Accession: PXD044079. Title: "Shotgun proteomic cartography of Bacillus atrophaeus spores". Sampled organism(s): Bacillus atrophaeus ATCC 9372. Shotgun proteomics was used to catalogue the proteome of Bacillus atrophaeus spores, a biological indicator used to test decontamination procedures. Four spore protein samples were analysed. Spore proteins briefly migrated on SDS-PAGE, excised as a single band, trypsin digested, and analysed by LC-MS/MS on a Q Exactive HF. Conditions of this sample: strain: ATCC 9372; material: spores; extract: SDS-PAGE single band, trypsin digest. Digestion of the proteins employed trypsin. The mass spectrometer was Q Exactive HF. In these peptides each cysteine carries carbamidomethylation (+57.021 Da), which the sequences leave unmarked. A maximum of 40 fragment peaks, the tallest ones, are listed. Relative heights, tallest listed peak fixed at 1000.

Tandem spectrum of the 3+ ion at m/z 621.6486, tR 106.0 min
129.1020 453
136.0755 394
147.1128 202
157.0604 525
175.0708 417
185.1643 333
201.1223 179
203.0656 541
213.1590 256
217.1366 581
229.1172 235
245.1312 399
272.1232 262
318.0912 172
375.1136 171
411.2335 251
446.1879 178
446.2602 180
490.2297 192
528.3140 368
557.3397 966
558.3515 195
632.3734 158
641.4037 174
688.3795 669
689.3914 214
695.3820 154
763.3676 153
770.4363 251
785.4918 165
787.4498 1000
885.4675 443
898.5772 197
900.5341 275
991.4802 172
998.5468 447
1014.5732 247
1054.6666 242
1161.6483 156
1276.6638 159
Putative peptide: SDDGVLDFNIVMPNAKK
Estimated confidence: 99%
Runners-up: none
Monoisotopic mass: 1861.9244 Da | Mass error: -0.2 ppm | Intensity explained: 57% | Backbone bonds with an ion: 12 of 16 | Precursor neutral mass: 1861.924 Da
Assignments:
y_1-H2O: 129.1020
y_1: 147.1128
a_2: 175.0708
int(VL-CO): 185.1643
int(LD-CO): 201.1223
b_2: 203.0656
int(VL): 213.1590
int(LD): 229.1172
int(DGV): 272.1232
b_3: 318.0912
b_4: 375.1136
int(PNAK): 411.2335
int(LDFN): 490.2297
y_5: 557.3397
y_6: 688.3795
y_12++: 695.3820
y_7: 787.4498
y_8: 900.5341
y_9: 1014.5732
y_10: 1161.6483
y_11: 1276.6638